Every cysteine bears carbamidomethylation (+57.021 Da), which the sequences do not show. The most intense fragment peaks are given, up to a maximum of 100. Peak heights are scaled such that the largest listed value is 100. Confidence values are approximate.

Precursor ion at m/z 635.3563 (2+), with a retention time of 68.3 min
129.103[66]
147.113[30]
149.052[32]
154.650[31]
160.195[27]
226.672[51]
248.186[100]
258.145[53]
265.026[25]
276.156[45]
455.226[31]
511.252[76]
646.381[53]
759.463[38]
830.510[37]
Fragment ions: 147.113 [y1] | 276.156 [y2] | 646.381 [y5] | 759.463 [y6] | 511.252 [b5] | 129.103 [y1-H2O] | 258.145 [y2-H2O]
Candidate peptides: {"[Gln->pyro-Glu]-QTLNAIKLEEK": "firm"}
Precursor error: +0.3 ppm; Matched intensity: 52%; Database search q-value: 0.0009; Taxon: Homo sapiens; Observed mass: 1268.698 Da; Residues whose order the peaks leave open: Q1-A5, K7-E9

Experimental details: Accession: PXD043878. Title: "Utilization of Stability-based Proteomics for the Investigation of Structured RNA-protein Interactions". organism=Homo sapiens. LNCaP nuclear lysates treated with RNA ligands; SPROX, TPP or triple helix pulldown; iFASP digestion, TMT 16-plex labelling, offline C18 cleanup; LC-MS/MS on Orbitrap Exploris 480. Peptides were produced with trypsin as the protease. Spectra were recorded on Orbitrap Exploris 480 using HCD fragmentation.